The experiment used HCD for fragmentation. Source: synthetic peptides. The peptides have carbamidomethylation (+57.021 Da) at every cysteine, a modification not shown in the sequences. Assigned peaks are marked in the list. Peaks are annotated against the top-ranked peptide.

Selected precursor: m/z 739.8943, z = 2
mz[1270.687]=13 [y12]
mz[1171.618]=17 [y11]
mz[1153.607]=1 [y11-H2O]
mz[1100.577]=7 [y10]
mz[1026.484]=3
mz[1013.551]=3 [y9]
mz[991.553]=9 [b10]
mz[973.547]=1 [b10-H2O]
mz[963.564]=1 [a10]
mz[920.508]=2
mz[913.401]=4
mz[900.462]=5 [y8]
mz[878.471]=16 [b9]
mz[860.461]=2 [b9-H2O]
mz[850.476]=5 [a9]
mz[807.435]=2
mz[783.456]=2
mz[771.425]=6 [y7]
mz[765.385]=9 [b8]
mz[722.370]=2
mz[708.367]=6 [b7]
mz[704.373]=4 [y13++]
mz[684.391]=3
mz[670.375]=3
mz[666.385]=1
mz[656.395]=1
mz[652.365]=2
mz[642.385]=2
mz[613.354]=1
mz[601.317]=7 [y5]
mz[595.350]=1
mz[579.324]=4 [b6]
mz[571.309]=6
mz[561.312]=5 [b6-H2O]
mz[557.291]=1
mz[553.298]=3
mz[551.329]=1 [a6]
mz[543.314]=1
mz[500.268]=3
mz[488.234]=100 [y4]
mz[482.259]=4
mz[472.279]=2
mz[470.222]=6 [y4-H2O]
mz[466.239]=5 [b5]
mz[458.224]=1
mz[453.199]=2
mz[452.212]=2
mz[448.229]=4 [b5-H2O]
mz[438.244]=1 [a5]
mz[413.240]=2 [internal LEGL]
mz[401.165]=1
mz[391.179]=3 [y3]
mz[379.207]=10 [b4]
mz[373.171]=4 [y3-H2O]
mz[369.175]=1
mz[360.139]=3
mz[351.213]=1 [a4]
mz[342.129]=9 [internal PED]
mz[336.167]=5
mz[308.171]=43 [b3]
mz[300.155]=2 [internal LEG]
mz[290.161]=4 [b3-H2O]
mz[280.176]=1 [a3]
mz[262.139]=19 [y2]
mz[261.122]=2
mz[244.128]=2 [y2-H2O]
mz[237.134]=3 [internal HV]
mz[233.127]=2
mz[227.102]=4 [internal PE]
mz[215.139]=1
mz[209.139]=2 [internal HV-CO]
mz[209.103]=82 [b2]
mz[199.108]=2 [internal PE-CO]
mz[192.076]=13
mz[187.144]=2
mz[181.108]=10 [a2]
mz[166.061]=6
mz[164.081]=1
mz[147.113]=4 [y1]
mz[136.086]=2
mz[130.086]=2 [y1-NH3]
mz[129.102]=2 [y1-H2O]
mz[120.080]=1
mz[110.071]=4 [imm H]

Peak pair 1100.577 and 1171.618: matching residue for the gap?
Difference 71.041, in line with alanine (A) (residue mass 71.037).

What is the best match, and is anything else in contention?
#1 AHVASLEGLIPEDK, 99%